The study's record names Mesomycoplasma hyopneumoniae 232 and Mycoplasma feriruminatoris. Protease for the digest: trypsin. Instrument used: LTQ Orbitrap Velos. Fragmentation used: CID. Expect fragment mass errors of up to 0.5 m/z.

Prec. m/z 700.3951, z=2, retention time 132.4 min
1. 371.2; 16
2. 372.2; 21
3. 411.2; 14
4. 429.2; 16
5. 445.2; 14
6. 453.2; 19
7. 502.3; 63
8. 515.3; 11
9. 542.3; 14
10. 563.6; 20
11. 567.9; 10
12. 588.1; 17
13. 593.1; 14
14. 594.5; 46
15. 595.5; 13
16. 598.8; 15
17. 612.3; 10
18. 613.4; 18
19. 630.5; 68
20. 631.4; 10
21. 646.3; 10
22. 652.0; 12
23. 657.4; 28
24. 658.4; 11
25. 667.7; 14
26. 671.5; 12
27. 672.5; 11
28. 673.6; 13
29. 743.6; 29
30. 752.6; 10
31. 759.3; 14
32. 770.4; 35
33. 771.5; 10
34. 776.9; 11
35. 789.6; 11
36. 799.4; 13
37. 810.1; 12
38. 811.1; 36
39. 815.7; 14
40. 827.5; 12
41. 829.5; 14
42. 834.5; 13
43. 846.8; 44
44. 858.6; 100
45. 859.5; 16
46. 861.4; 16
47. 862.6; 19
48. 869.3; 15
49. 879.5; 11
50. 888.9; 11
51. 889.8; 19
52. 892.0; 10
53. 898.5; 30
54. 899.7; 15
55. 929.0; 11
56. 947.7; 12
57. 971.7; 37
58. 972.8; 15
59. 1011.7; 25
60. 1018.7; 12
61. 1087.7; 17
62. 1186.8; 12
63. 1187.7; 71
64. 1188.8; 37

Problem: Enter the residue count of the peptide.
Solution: The peptide is 12 residues long.

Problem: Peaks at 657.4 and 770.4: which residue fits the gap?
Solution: The step is 113.0; leucine or isoleucine (L/I) has residue mass 113.1 and matches it.

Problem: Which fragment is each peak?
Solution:
371.2	y3-H2O
411.2	b4-H2O
429.2	b4
502.3	y4
542.3	b5
594.5	y10(2+)
613.4	y5-NH3
630.5	y5
631.4	y5+i
657.4	b6
658.4	b6+i
743.6	y6
770.4	b7
771.5	b7+i
858.6	y7
859.5	y7+i
898.5	b8
899.7	b8+i
971.7	y8
972.8	y8+i
1011.7	b9
1187.7	y10
1188.8	y10+i

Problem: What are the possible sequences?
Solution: VITDIDIQIQNK [99%]

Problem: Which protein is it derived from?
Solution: Hypoxanthine phosphoribosyltransferase (hpt, Q601T4, Mesomycoplasma hyopneumoniae), residues 83 to 94.